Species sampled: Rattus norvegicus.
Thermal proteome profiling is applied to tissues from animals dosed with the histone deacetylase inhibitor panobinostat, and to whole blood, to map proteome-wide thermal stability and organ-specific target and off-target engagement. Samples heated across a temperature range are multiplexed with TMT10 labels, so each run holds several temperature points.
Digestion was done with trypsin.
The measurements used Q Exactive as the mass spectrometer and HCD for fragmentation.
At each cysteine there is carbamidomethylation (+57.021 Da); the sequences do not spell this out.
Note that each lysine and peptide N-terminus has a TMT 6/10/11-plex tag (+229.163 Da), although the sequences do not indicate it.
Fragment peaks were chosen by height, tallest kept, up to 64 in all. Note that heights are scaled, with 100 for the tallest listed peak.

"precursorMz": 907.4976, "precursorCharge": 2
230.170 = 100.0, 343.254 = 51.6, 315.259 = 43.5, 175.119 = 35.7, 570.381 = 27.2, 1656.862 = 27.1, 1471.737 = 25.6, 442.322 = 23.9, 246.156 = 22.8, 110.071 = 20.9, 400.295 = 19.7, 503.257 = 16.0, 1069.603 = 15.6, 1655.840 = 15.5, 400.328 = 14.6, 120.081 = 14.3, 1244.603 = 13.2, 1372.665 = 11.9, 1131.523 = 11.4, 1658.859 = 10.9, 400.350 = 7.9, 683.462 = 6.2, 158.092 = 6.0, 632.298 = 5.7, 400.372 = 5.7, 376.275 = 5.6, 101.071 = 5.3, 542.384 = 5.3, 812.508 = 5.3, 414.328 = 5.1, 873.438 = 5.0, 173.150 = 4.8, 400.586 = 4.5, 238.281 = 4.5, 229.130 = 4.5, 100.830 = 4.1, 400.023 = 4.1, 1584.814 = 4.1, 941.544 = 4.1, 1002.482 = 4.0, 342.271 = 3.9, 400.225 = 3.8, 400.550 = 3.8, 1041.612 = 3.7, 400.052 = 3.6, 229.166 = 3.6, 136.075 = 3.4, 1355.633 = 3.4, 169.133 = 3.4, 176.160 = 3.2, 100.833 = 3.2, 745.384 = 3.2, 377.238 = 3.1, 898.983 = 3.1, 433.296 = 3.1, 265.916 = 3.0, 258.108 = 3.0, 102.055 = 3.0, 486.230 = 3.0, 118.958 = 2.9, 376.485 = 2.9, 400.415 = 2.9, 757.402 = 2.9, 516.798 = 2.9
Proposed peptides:
#1 IVQLEEQIEQEAR | 99%
PTMs: only the fixed ones
Formula: C75[13C]4H133N20[15N]O27
Error: +1.2 ppm
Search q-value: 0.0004
Observed mass: 1812.981 Da
Annotation:
230.170 = 100.0 "intact tag", 343.254 = 51.6 "b1", 315.259 = 43.5 "a1", 175.119 = 35.7 "y1", 570.381 = 27.2 "b3", 1656.862 = 27.1 "unassigned", 1471.737 = 25.6 "y12", 442.322 = 23.9 "b2", 246.156 = 22.8 "y2", 110.071 = 20.9 "unassigned", 400.295 = 19.7 "unassigned", 503.257 = 16.0 "y4", 1069.603 = 15.6 "b7", 1655.840 = 15.5 "unassigned", 400.328 = 14.6 "unassigned", 120.081 = 14.3 "unassigned", 1244.603 = 13.2 "y10", 1372.665 = 11.9 "y11", 1131.523 = 11.4 "y9", 1658.859 = 10.9 "unassigned", 400.350 = 7.9 "unassigned", 683.462 = 6.2 "b4", 158.092 = 6.0 "y1-NH3", 632.298 = 5.7 "y5", 400.372 = 5.7 "unassigned", 376.275 = 5.6 "unassigned", 101.071 = 5.3 "imm(Q)", 542.384 = 5.3 "a3", 812.508 = 5.3 "b5", 414.328 = 5.1 "a2", 873.438 = 5.0 "y7", 173.150 = 4.8 "unassigned", 400.586 = 4.5 "unassigned", 238.281 = 4.5 "unassigned", 229.130 = 4.5 "y2-NH3", 100.830 = 4.1 "unassigned", 400.023 = 4.1 "unassigned", 1584.814 = 4.1 "unassigned", 941.544 = 4.1 "b6", 1002.482 = 4.0 "y8", 342.271 = 3.9 "unassigned", 400.225 = 3.8 "unassigned", 400.550 = 3.8 "unassigned", 1041.612 = 3.7 "a7", 400.052 = 3.6 "unassigned", 229.166 = 3.6 "unassigned", 136.075 = 3.4 "unassigned", 1355.633 = 3.4 "y11-NH3", 169.133 = 3.4 "unassigned", 176.160 = 3.2 "unassigned", 100.833 = 3.2 "unassigned", 745.384 = 3.2 "y6", 377.238 = 3.1 "unassigned", 898.983 = 3.1 "precursor-NH3++", 433.296 = 3.1 "unassigned", 265.916 = 3.0 "unassigned", 258.108 = 3.0 "internal-EQ", 102.055 = 3.0 "imm(E)", 486.230 = 3.0 "y4-NH3", 118.958 = 2.9 "unassigned", 376.485 = 2.9 "unassigned", 400.415 = 2.9 "unassigned", 757.402 = 2.9 "unassigned", 516.798 = 2.9 "unassigned"